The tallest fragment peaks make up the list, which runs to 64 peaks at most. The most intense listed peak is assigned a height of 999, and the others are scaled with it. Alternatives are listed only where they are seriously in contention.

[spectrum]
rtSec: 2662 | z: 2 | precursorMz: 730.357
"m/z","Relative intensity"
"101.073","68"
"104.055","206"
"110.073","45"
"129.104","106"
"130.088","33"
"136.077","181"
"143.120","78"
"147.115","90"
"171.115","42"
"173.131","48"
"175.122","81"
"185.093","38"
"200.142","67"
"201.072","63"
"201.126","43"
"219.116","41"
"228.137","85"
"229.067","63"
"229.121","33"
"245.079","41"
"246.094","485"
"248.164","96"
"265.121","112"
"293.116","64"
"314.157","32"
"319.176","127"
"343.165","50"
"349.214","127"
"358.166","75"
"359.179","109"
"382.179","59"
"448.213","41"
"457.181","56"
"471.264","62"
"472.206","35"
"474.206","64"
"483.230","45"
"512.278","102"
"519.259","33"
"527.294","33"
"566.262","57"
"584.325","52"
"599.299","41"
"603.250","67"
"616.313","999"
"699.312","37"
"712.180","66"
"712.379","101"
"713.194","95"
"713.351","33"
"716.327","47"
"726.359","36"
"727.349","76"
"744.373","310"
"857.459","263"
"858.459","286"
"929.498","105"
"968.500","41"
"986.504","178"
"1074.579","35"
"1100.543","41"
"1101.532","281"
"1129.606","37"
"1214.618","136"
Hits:
1) MNLN(+0.98)ELQPAEGSR (secure, 99%)
PTMs: deamidation on N4
Elemental formula: C59H98N18O23S
Intensity explained: 66%
Backbone bonds with an ion: 9 of 12
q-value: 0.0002
Measured neutral mass: 1458.699 Da
Stretches of unproven order: M1-N2, A9-E10, G11-S12
Assigned peaks: Imm-Q 101.073 | Imm-M 104.055 | y1 175.122 | int NL-CO 200.142 | int LN(+0.98)-CO 201.126 | int NL 228.137 | b2-NH3 229.067 | int LN(+0.98) 229.121 | int N(+0.98)E 245.079 | b2 246.094 | y3 319.176 | int NLN(+0.98) 343.165 | int LN(+0.98)E 358.166 | b3 359.179 | b4-NH3 457.181 | b4 474.206 | y5 519.259 | y11-NH3^2+ 599.299 | b5 603.250 | y6 616.313 | b6-NH3 699.312 | y7-H2O 726.359 | y7-NH3 727.349 | y7 744.373 | y8 857.459 | y8 M+1 858.459 | y9-H2O 968.500 | y9 986.504 | y10 1101.532 | y11 1214.618

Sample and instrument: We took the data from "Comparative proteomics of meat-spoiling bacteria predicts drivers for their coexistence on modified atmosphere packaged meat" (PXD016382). The sample: material: bacterial cells; medium: meat simulation medium; time: exponential growth phase. Protease used: trypsin. Instrument: Q Exactive HF-X; fragmentation: HCD.